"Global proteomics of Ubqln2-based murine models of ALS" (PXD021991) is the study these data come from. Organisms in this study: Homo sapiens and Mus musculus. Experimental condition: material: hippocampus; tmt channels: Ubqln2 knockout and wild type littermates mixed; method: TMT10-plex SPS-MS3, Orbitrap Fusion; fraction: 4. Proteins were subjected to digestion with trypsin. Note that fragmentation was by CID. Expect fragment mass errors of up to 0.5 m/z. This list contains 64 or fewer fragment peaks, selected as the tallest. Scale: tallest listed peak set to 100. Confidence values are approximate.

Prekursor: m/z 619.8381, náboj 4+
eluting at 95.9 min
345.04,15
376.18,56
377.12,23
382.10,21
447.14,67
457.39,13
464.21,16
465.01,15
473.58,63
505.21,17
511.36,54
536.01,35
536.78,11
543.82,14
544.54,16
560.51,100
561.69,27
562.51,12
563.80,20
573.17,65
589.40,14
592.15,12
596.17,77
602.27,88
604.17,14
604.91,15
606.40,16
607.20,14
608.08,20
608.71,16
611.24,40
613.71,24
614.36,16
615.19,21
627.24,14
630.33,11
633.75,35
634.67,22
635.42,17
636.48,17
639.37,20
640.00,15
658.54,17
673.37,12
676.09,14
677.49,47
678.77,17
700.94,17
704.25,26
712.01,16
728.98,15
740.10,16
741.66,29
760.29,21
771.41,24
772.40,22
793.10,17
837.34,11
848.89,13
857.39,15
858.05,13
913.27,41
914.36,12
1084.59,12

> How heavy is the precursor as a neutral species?
The calculation (m/z − 1.00728) × 4 returns 2475.323 Da.

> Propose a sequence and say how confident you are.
{"(+229.16)-DSPPHEEVMVQTHSILAK(+229.16)": 0.99}

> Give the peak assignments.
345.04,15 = b(1)
376.18,56 = y(1)
377.12,23 = ?
382.10,21 = b(5)(2+)
447.14,67 = y(2)
457.39,13 = ?
464.21,16 = ?
465.01,15 = ?
473.58,63 = ?
505.21,17 = ?
511.36,54 = b(7)(2+)
536.01,35 = ?
536.78,11 = ?
543.82,14 = ?
544.54,16 = ?
560.51,100 = y(3) or b(8)(2+)
561.69,27 = ?
562.51,12 = ?
563.80,20 = ?
573.17,65 = b(13)(3+)
589.40,14 = ?
592.15,12 = ?
596.17,77 = ?
602.27,88 = b(14)(3+)
604.17,14 = ?
604.91,15 = ?
606.40,16 = ?
607.20,14 = ?
608.08,20 = ?
608.71,16 = ?
611.24,40 = ?
613.71,24 = ?
614.36,16 = ?
615.19,21 = ?
627.24,14 = ?
630.33,11 = ?
633.75,35 = ?
634.67,22 = ?
635.42,17 = ?
636.48,17 = ?
639.37,20 = ?
640.00,15 = ?
658.54,17 = ?
673.37,12 = y(4)
676.09,14 = ?
677.49,47 = b(16)(3+)
678.77,17 = y(10)(2+)
700.94,17 = ?
704.25,26 = ?
712.01,16 = ?
728.98,15 = ?
740.10,16 = b(11)(2+)
741.66,29 = ?
760.29,21 = y(5)
771.41,24 = ?
772.40,22 = ?
793.10,17 = y(12)(2+)
837.34,11 = ?
848.89,13 = ?
857.39,15 = y(13)(2+)
858.05,13 = ?
913.27,41 = ?
914.36,12 = ?
1084.59,12 = ?

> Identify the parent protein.
Cytosolic carboxypeptidase 1 (Agtpbp1, Q641K1, Mus musculus), residues 124 to 141.

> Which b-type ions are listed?
b1, b5, b7, b11, b13, b14 and b16.

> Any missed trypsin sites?
Zero missed sites.

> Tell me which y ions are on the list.
y1, y2, y4, y5, y10, y12 and y13.